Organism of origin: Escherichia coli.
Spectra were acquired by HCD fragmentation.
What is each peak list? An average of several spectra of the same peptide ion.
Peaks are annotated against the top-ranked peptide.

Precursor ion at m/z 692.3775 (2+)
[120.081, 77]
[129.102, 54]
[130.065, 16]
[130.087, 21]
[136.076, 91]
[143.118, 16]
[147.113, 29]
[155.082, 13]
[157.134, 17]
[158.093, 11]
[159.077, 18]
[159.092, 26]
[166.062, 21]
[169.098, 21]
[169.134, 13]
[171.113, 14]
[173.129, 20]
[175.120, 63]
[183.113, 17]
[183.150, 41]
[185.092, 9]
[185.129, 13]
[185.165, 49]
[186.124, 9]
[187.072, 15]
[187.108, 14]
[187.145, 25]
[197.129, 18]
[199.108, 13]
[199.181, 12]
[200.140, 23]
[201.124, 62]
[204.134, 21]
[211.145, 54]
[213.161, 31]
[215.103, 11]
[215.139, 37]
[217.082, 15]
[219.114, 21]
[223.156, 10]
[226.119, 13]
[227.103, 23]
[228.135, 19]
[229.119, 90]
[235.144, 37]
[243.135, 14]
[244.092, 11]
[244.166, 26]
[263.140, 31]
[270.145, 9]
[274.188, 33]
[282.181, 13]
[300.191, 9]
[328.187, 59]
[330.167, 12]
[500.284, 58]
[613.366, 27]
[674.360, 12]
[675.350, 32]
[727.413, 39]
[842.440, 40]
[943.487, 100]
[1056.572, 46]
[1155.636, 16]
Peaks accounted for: 158.093 [y1-NH3], 175.120 [y1], 201.124 [a2], 229.119 [b2], 274.188 [y2], 300.191 [a3], 328.187 [b3], 330.167 [int. LTD], 500.284 [y4], 613.366 [y5], 727.413 [y6], 842.440 [y7], 943.487 [y8], 1056.572 [y9], 1155.636 [y10]
Rank 1: IDVLTDNLPEVR
ID confidence: 0.99
Alternative assignments: -
Modifications: none
Chemical formula: C60H102N16O21
Calculated mass: 1382.7405 Da
Intensity explained: 36%
Source protein: Acyl carrier protein phosphodiesterase (acpH, P21515)
Residues: 48-59
Protein's organism: Escherichia coli
Order not fixed by the main ion series: I1-D2, P9-E10